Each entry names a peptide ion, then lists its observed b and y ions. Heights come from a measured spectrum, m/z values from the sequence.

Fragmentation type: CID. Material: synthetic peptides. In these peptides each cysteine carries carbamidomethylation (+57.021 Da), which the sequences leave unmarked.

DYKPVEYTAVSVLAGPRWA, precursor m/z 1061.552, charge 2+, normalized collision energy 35
<peaks>
• 407.193=1 b3
• 432.235=1 y3
• 504.245=1 b4
• 528.303=1 y10(2+)
• 529.288=8 y4
• 534.256=1 b9(2+)
• 586.310=27 y5
• 603.314=4 b5
• 614.346=1 y12(2+)
• 627.306=1 b11(2+)
• 657.347=21 y6
• 732.356=8 b6
• 733.382=4 b13(2+)
• 760.399=4 y14(2+)
• 770.431=25 y7
• 797.412=1 b15(2+)
• 858.459=9 y16(2+)
• 869.499=11 y8
• 895.420=7 b7
• 922.507=42 y17(2+)
• 923.989=8 b17(2+)
• 956.531=45 y9
• 996.467=7 b8
• 1004.039=100 y18(2+)
• 1017.028=6 b18(2+)
• 1055.600=7 y10
• 1067.504=2 b9
• 1126.637=19 y11
• 1166.573=14 b10
• 1227.684=24 y12
• 1253.605=4 b11
• 1352.673=4 b12
• 1390.748=26 y13
• 1465.757=7 b13
• 1519.790=15 y14
• 1536.794=8 b14
• 1593.816=3 b15
• 1618.859=3 y15
• 1690.869=1 b16
• 1715.911=69 y16
• 1844.006=1 y17
• 1846.970=1 b17
</peaks>

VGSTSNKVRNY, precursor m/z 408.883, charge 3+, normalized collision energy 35
<peaks>
• 157.097=4 b2
• 182.081=1 y1
• 226.616=1 y3(2+)
• 244.129=1 b3
• 296.124=1 y2
• 337.677=1 b7(2+)
• 340.198=1 y5(2+)
• 345.177=14 b4
• 387.211=1 b8(2+)
• 397.219=17 y6(2+)
• 432.209=1 b5
• 440.735=3 y7(2+)
• 452.225=1 y3
• 465.262=1 b9(2+)
• 522.283=1 b10(2+)
• 551.294=2 y4
• 563.286=100 y10(2+)
• 674.347=1 b7
• 679.389=1 y5
• 773.415=1 b8
• 793.432=1 y6
• 880.464=1 y7
• 981.511=1 y8
</peaks>

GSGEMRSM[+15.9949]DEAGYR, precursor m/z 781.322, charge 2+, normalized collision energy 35
<peaks>
• 331.125=1 b4
• 338.182=1 y2
• 353.153=8 b7(2+)
• 395.204=4 y3
• 429.177=1 y7(2+)
• 466.241=28 y4
• 484.184=2 b9(2+)
• 584.224=20 b11(2+)
• 595.283=100 y5
• 616.263=23 y10(2+)
• 680.785=3 y11(2+)
• 694.266=1 b13(2+)
• 705.298=3 b7
• 709.295=2 y12(2+)
• 710.310=4 y6
• 852.334=1 b8
• 967.361=60 b9
• 1096.403=12 b10
• 1167.441=3 b11
• 1224.462=2 b12
• 1231.519=1 y10
• 1360.562=1 y11
• 1387.525=5 b13
</peaks>

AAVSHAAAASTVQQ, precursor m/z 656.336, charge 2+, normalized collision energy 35
<peaks>
• 242.150=1 b3
• 275.135=19 y2
• 329.182=3 b4
• 340.180=1 b8(2+)
• 374.203=6 y3
• 375.698=1 b9(2+)
• 419.214=1 b10(2+)
• 466.241=3 b5
• 469.738=2 b11(2+)
• 475.251=15 y4
• 492.249=1 y10(2+)
• 519.272=11 b12(2+)
• 535.765=1 y11(2+)
• 537.278=3 b6
• 562.283=49 y5
• 583.302=41 b13(2+)
• 585.299=4 y12(2+)
• 608.315=20 b7
• 620.818=1 y13(2+)
• 633.320=23 y6
• 679.352=25 b8
• 704.357=10 y7
• 750.389=100 b9
• 775.394=2 y8
• 837.421=34 b10
• 846.432=1 y9
• 938.469=11 b11
• 983.490=1 y10
• 1037.537=56 b12
• 1070.522=2 y11
• 1165.596=24 b13
• 1169.591=1 y12
</peaks>

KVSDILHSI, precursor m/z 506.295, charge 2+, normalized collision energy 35
<peaks>
• 219.134=10 y2
• 228.171=5 b2
• 235.142=1 y4(2+)
• 272.160=1 b5(2+)
• 291.684=1 y5(2+)
• 315.203=1 b3
• 349.198=1 y6(2+)
• 356.193=17 y3
• 392.714=1 y7(2+)
• 397.232=36 b7(2+)
• 430.230=14 b4
• 440.748=100 b8(2+)
• 442.248=1 y8(2+)
• 469.277=7 y4
• 543.314=5 b5
• 582.361=12 y5
• 656.398=20 b6
• 697.388=3 y6
• 784.420=36 y7
• 793.457=18 b7
• 880.489=1 b8
• 883.488=23 y8
</peaks>

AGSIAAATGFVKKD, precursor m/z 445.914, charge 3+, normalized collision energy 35
<peaks>
• 129.066=1 b2
• 131.574=1 y2(2+)
• 134.045=1 y1
• 216.098=1 b3
• 245.155=1 y4(2+)
• 262.140=1 y2
• 318.689=1 y5(2+)
• 329.182=1 b4
• 347.200=1 y6(2+)
• 390.235=1 y3
• 397.724=100 y7(2+)
• 400.219=1 b5
• 433.243=2 y8(2+)
• 468.761=10 y9(2+)
• 471.256=1 b6
• 489.303=1 y4
• 504.280=37 y10(2+)
• 542.293=1 b7
• 560.822=10 y11(2+)
• 601.848=1 b13(2+)
• 604.338=14 y12(2+)
• 632.848=5 y13(2+)
• 636.372=1 y5
• 643.341=1 b8
• 693.393=1 y6
• 700.362=1 b9
• 794.441=1 y7
• 847.431=1 b10
• 865.478=1 y8
• 936.515=1 y9
• 946.499=1 b11
• 1007.552=1 y10
</peaks>

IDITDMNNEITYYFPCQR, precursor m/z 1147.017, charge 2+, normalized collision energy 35
<peaks>
• 342.202=1 b3
• 443.250=1 b4
• 463.208=2 y3
• 558.277=2 b5
• 560.261=100 y4
• 624.298=1 y9(2+)
• 689.317=4 b6
• 707.329=96 y5
• 803.360=3 b7
• 868.382=1 y13(2+)
• 870.393=75 y6
• 917.403=3 b8
• 1032.961=2 y16(2+)
• 1033.456=36 y7
• 1046.446=11 b9
• 1090.475=1 y17(2+)
• 1134.504=45 y8
• 1159.530=4 b10
• 1247.588=17 y9
• 1260.578=6 b11
• 1376.630=7 y10
• 1423.641=16 b12
• 1490.673=8 y11
• 1586.704=26 b13
• 1604.716=8 y12
• 1733.773=31 b14
• 1735.757=10 y13
• 1830.825=1 b15
• 1850.784=2 y14
• 1951.831=1 y15
• 1990.856=1 b16
</peaks>

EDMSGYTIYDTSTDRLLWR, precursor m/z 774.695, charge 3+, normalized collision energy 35
<peaks>
• 245.077=1 b2
• 294.187=1 y4(2+)
• 361.198=1 y2
• 372.237=2 y5(2+)
• 376.117=1 b3
• 429.751=1 y6(2+)
• 463.149=1 b4
• 474.282=1 y3
• 480.275=1 y7(2+)
• 520.171=1 b5
• 523.791=1 y8(2+)
• 574.315=6 y9(2+)
• 587.366=1 y4
• 631.828=6 y10(2+)
• 683.234=3 b6
• 713.360=46 y11(2+)
• 743.468=6 y5
• 769.902=1 y12(2+)
• 784.282=1 b7
• 820.426=100 y13(2+)
• 858.494=1 y6
• 868.359=1 b15(2+)
• 897.366=1 b8
• 901.957=30 y14(2+)
• 924.901=1 b16(2+)
• 930.468=58 y15(2+)
• 959.542=5 y7
• 973.984=46 y16(2+)
• 981.443=2 b17(2+)
• 1046.574=1 y8
• 1060.429=1 b9
• 1074.483=1 b18(2+)
• 1097.018=1 y18(2+)
• 1147.622=1 y9
• 1175.456=1 b10
• 1262.649=1 y10
• 1276.504=1 b11
• 1363.536=1 b12
• 1464.583=1 b13
</peaks>